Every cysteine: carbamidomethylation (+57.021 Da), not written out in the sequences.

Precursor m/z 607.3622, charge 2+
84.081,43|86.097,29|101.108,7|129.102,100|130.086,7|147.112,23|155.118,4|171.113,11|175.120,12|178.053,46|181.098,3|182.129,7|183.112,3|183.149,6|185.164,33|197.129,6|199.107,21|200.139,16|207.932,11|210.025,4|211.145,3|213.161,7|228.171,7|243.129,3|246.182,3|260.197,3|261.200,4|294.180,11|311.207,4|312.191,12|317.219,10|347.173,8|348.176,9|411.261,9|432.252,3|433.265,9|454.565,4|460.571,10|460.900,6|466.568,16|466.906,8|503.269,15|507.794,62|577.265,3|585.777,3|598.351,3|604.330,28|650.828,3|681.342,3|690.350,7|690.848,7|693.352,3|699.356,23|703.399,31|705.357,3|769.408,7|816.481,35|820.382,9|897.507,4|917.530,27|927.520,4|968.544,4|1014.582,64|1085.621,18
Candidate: KAPTLVTADAVK - 99%
Chemical formula: C54H96N14O17 | Monoisotopic mass: 1212.7078 Da | Bond coverage: 10 of 11 | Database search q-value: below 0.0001 | From protein: NAD(P) transhydrogenase subunit alpha part 1 (RAM_10625, A0A9R0NU36) | Neutral mass: 1212.710 Da
Matched peaks: 147.112 [y1] | 246.182 [y2] | 317.219 [y3] | 432.252 [y4] | 604.330 [y6] | 703.399 [y7] | 816.481 [y8] | 917.530 [y9] | 1014.582 [y10] | 507.794 [y10++] | 1085.621 [y11] | 200.139 [b2] | 897.507 [b9] | 968.544 [b10] | 129.102 [y1-H2O] | 130.086 [y1-NH3] | 228.171 [y2-H2O] | 182.129 [b2-H2O] | 183.112 [b2-NH3] | 101.108 [a1] | 598.351 [precursor-H2O++] | 171.113 [internal-AV] | 181.098 [internal-PT-H2O] | 185.164 [internal-LV-CO] | 199.107 [internal-PT] | 213.161 [internal-LV] | 294.180 [internal-PTL-H2O] | 312.191 [internal-PTL] | 411.261 [internal-PTLV] | 84.081 [K-NH3 immonium] | 86.097 [L/I immonium]

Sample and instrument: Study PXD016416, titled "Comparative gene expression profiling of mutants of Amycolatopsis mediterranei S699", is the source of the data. Sample: Amycolatopsis mediterranei S699. Proteome profiling compares wild type Amycolatopsis mediterranei S699 with the mutant DCO#34, which produces 24-desmethylrifamycin B, at 42 h and 96 h of growth to study how rifamycin and its analog are made. A strain that does not produce the analog serves as negative control. Recorded for this sample: material: cells. Digestion of the proteins employed trypsin. MS used: Q Exactive.